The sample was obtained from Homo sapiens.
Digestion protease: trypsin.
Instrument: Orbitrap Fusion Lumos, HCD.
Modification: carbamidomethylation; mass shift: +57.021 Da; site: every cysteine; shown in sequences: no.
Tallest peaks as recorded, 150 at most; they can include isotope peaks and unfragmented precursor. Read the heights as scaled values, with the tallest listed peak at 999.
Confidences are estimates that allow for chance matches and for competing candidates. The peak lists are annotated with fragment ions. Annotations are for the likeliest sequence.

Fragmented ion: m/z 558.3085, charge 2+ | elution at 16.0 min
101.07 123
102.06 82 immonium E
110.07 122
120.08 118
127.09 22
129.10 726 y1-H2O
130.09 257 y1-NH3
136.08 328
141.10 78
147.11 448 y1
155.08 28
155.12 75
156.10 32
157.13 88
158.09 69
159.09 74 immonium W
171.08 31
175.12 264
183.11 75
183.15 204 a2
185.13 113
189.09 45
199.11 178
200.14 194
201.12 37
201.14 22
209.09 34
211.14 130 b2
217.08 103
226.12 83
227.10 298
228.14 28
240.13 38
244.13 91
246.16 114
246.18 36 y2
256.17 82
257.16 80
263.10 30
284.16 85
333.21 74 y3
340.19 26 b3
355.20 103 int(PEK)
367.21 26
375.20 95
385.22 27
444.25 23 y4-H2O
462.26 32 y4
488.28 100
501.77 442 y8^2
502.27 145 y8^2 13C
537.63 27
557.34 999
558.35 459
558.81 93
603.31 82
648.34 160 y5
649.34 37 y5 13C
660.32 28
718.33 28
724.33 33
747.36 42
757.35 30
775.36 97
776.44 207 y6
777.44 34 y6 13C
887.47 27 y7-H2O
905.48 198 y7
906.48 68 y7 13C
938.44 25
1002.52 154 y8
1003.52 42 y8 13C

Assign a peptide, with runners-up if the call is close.
LPEKWESVK [near certain, 99%]

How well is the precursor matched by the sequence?
Compared with the calculated m/z (558.3084), the error amounts to +0.2 ppm.